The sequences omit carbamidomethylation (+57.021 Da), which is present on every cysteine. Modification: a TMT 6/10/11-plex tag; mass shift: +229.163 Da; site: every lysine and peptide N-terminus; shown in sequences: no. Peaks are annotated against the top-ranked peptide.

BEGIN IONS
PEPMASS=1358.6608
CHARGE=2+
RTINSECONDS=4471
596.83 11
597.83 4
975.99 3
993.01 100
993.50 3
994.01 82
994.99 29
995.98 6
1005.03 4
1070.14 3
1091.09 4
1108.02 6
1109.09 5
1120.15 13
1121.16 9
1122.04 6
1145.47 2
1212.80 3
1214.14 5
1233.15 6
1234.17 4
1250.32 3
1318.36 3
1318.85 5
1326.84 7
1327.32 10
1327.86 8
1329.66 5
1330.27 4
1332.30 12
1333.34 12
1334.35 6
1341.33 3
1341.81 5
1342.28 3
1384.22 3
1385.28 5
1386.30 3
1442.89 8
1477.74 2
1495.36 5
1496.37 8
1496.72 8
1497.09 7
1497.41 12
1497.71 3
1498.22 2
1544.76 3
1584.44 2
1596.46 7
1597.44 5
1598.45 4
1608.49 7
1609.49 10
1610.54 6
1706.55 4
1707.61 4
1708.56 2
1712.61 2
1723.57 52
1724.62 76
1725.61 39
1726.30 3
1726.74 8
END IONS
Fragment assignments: 596.83 y4; 993.01 y8; 1108.02 y9 +D; 1384.22 y11 +YI; 1596.46 y13 +LV; 1005.03 b7; 1120.15 b8 +D; 1233.15 b9 +L; 1332.30 b10 +V; 1495.36 b11 +Y; 1608.49 b12 +I; 1723.57 b13 +D; 975.99 y8-NH3; 1091.09 y9-NH3; 1706.55 b13-NH3; 597.83 y4 iso1; 1109.09 y9 iso1; 1121.16 b8 iso1; 1234.17 b9 iso1; 1333.34 b10 iso1; 1597.44 y13 iso1; 1707.61 b13-NH3 iso1
Plausible peptides: {"FNSPTTQDLVYIDPSPDYCVR": "65%"}

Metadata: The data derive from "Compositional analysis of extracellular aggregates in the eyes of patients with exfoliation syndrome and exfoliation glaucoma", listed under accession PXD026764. The sample material stems from Homo sapiens. Sample conditions: material: lens capsule; fraction: 23% acetonitrile elution step. The sample was digested using trypsin. Which instrument and fragmentation? Orbitrap Fusion and CID. MS2 resolution: low (0.5 m/z tolerance).